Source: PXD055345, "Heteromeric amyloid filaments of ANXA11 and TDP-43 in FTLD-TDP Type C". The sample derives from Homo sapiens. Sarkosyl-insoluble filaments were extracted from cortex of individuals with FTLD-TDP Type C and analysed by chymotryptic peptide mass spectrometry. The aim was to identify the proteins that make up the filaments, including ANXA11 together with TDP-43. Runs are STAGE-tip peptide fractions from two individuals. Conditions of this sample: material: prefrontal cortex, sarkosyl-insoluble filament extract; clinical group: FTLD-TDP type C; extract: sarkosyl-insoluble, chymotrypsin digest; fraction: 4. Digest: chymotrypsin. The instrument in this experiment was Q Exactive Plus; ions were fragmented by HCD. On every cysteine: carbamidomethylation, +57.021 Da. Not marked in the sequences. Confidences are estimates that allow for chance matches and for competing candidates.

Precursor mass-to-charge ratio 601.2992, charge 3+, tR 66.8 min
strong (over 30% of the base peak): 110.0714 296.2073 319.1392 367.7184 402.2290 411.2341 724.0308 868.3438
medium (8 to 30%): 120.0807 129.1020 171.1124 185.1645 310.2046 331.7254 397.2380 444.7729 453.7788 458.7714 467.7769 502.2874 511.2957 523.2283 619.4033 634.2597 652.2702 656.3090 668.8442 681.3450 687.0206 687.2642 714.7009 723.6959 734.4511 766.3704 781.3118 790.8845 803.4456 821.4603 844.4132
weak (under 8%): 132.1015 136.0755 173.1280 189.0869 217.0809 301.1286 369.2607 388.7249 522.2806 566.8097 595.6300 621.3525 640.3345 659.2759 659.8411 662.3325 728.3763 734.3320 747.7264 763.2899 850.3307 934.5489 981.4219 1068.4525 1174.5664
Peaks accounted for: y2 (319.14), y4 (523.23), y5 (652.27), y6 (781.31), y7 (868.34), y8 (981.42), y9 (1068.45), b3 (369.26), b5 (619.40), b5²⁺ (310.20), b6²⁺ (367.72), b7 (821.46), b7²⁺ (411.23), b8 (934.55), b8²⁺ (467.78), b9²⁺ (511.30), b11²⁺ (640.33), b12²⁺ (668.84), y2-H2O (301.13), y5-H2O (634.26), y7-H2O (850.33), b7-H2O (803.45), b7-H2O²⁺ (402.23), b8-H2O²⁺ (458.77), b9-H2O²⁺ (502.29), b10-H2O²⁺ (566.81), b12-H2O²⁺ (659.84), a2 (185.16), SE-CO internal (189.09), SE internal (217.08), RLHD internal (522.28), Imm-H (110.07), Imm-F (120.08), Imm-Y (136.08)
ID: IVRLHDSISEEGFHY, probability 99%
PTMs: none | Monoisotopic mass: 1800.8795 Da | Precursor neutral mass: 1800.876 Da | Stretches of unproven order: I1-R3, L4-H5, H14-Y15